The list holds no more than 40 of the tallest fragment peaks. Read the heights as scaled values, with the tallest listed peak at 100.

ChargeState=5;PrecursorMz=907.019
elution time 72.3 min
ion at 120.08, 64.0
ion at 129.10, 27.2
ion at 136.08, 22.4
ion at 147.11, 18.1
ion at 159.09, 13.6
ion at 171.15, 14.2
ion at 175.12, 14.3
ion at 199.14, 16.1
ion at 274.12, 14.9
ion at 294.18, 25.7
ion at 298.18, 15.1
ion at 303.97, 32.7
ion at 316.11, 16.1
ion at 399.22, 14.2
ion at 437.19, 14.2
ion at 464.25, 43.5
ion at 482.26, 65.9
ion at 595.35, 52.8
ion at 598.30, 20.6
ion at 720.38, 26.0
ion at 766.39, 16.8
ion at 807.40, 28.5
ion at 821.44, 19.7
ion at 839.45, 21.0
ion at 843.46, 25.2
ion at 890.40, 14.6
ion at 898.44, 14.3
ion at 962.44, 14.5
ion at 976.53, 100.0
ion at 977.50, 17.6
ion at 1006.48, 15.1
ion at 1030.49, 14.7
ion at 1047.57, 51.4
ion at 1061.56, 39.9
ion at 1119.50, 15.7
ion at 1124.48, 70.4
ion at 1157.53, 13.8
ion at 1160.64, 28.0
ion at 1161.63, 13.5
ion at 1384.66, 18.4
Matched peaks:
- 147.11: y(1) +K
- 294.18: y(2) +F
- 890.40: y(7)
- 1124.48: y(27)(3+)
- 843.46: b(8)
- 1061.56: b(10) +FA
- 1160.64: b(11) +V
- 129.10: y(1)-H2O
- 437.19: y(7)-NH3(2+)
- 120.08: imm(F)
- 136.08: imm(Y)
- 159.09: imm(W)
Peptide matches: {"KVLDVSNSFAVPFDEDDKDDSVWFLDHDYLENMYGMFK": "uncertain"}
Measured neutral mass: 4530.059 Da
Probably co-isolated: DTPVELLAPLPPYFSR (2+), giving y(1) 175.12, y(6) 766.39, b(8) 839.45, y(8) 976.53, y(9) 1047.57

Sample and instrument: The sample material stems from Homo sapiens. Sample details: run type: blank. The proteins underwent trypsin digestion. Tandem mass spectra were obtained on Q Exactive HF by means of HCD fragmentation.